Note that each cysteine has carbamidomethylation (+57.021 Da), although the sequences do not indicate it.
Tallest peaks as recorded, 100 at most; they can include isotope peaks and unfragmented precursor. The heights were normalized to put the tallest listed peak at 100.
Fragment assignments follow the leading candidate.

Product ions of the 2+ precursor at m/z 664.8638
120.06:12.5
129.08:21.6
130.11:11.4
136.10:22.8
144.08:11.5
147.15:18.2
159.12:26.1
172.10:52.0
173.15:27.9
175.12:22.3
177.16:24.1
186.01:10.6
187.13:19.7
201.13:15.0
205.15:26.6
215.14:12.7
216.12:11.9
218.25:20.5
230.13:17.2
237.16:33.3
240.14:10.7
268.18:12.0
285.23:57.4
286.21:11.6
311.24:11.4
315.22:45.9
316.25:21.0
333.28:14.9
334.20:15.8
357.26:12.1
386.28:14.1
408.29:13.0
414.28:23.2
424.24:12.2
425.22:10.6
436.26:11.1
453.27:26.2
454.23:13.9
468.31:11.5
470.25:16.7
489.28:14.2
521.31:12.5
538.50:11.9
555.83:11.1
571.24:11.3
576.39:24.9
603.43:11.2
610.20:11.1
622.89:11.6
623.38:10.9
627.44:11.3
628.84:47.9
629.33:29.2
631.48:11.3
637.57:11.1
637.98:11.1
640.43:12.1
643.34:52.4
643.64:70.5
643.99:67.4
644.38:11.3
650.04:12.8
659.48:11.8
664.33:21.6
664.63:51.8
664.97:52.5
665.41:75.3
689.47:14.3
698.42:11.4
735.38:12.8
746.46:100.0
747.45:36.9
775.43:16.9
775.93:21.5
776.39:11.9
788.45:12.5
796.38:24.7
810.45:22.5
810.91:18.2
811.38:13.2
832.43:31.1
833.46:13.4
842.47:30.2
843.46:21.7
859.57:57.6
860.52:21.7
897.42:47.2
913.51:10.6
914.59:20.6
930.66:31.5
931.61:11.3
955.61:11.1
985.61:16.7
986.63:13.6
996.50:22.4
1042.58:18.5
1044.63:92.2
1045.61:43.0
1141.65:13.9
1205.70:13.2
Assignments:
  147.15 y1 +K
  218.25 y2 +A
  333.28 y3 +D
  489.28 y5 +GV
  576.39 y6 +S
  689.47 y7 +L
  746.46 y8 +G
  859.57 y9 +I
  930.66 y10 +A
  1044.63 y11 +N
  172.10 b2 +NG
  285.23 b3 +I
  470.25 b5 +NA
  640.43 b7 +IG
  897.42 b10 +LSG
  201.13 y2-17
  315.22 y3-18
  414.28 y4-18
  913.51 y10-17
  268.18 b3-17
  453.27 b5-17
  623.38 b7-17
  144.08 a2
  747.45 y8+i
  860.52 y9+i
  931.61 y10+i
  1045.61 y11+i
Top candidate: NGINAIGLSGVDAK
Confidence in the match: near certain
Also possible: none
Elemental formula: C56H97N17O20; Mass error: +2.6 ppm; Explained intensity: 36%; Backbone bonds with an ion: 12 of 13; Source protein: Putative [LysW]-aminoadipate/[LysW]-glutamate kinase (lysZ, A9A1K7); Position in protein: 93-106; Measured neutral mass: 1327.713 Da; Order not fixed by the main ion series: N1-G2

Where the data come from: Material from Nitrosopumilus maritimus SCM1 was analysed. Conditions of this sample: strain: SCM1; material: whole cells; medium: trace metal clean medium with 1 mM ammonia. The sample was digested using trypsin. MS used: Orbitrap Fusion. Expect fragment mass errors of up to 0.5 m/z.